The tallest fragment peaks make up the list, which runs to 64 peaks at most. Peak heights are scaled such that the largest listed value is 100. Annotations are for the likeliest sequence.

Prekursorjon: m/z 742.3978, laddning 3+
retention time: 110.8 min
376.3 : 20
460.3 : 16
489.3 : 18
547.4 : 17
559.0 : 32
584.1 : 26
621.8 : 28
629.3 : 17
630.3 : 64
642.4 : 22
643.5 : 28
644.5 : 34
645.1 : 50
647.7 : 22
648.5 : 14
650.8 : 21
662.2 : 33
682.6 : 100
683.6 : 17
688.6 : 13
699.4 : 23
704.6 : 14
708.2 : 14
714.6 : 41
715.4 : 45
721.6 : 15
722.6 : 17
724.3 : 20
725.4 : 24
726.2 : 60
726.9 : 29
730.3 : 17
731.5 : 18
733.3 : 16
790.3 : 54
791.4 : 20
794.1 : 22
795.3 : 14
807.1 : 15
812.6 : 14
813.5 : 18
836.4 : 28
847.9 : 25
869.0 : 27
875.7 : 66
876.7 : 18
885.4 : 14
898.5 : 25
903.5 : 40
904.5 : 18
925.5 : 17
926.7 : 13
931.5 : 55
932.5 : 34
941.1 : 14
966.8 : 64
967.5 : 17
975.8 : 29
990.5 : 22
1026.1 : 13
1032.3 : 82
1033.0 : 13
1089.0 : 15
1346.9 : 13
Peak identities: 931.5 = y8 | 903.5 = b7-NH3 | 932.5 = y8+i | 847.9 = b14²⁺ | 699.4 = y6-NH3 | 990.5 = b16²⁺ | 904.5 = b7-NH3+i | 925.5 = y17²⁺ | 941.1 = b15²⁺ | 812.6 = b13²⁺ | 1026.1 = b17²⁺
Interpretation: (+229.16)-FNGTIASFNINTNAWVAR
Probability: 0.60
Next best: something else - 0.40
Measured neutral mass: 2224.172 Da

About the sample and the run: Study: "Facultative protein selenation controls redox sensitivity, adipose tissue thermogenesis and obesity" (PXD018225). Sample origin: Mus musculus. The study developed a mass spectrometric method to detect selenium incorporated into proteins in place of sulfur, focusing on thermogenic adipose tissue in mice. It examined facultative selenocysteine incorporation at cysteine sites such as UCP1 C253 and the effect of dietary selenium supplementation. Protease: trypsin. MS2 spectra: CID, acquired on LTQ Orbitrap Velos. Fragment m/z values are accurate only to about 0.5.